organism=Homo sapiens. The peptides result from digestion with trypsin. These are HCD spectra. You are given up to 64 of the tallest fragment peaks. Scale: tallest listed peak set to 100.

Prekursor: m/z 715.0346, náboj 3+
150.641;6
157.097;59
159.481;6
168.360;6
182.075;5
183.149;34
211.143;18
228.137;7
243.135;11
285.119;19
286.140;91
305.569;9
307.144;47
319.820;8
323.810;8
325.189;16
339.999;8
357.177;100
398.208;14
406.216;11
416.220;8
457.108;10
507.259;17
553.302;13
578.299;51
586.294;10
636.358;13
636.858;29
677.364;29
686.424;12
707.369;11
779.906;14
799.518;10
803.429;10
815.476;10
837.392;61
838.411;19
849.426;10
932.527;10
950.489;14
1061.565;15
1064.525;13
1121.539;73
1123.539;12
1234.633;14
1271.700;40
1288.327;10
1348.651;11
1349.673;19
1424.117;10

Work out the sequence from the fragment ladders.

A precursor at m/z 715.0346 with charge 3+ means a neutral mass of 2142.082 Da.

Beginning at water plus a proton (19.018), read the y ions from the C-terminus:
y2 307.144: +288.126 = a gap that may be C(+57.02) + K (this step gives no order)
y3 406.216: +99.072 = V
y4 507.259: +101.043 = T
y5 578.299: +71.040 = A
y6 677.364: +99.065 = V
y7 837.392: +160.028 = C(+57.02)
y8 950.489: +113.097 = L/I
y9 1064.525: +114.036 = N
y10 1121.539: +57.014 = G
y11 1234.633: +113.094 = L/I
Gap from the last y ion to MH+: 908.46 = an unread stretch

b series | from N-terminus | start H+ (1.007):
b(n) 157.097: +156.090 = a gap that may be R, or G + V (this step gives no order)
b(n) 286.140: +129.043 = E
b(n) 357.177: +71.037 = A

Across the two ladders, b 357.177 to the complement of y 1234.633: 552.29 = an unread stretch

Partial sequence: [156.090]EA[552.29]LGNLC[Carbamidomethyl]VATV[288.126]. I and L are not distinguished.

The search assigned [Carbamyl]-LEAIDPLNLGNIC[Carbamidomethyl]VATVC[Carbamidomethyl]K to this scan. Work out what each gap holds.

[Carbamyl]-L accounts for the 156.090 gap (calc. 156.090).
IDPLN accounts for the 552.29 gap (calc. 552.291).
C[Carbamidomethyl]K accounts for the 288.126 gap (calc. 288.126).
The whole peptide comes to 2142.081 Da, against 2142.082 measured.

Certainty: 99%
Peak annotations: 157.097 is b1+; 183.149 is int. PL-CO; 211.143 is int. PL; 286.140 is b2+; 307.144 is y2+; 325.189 is int. PLN; 357.177 is b3+; 406.216 is y3+; 507.259 is y4+; 578.299 is y5+; 677.364 is y6+; 779.906 is y14++; 837.392 is y7+; 950.489 is y8+; 1061.565 is b10-H2O+; 1064.525 is y9+; 1121.539 is y10+; 1234.633 is y11+; 1348.651 is y12+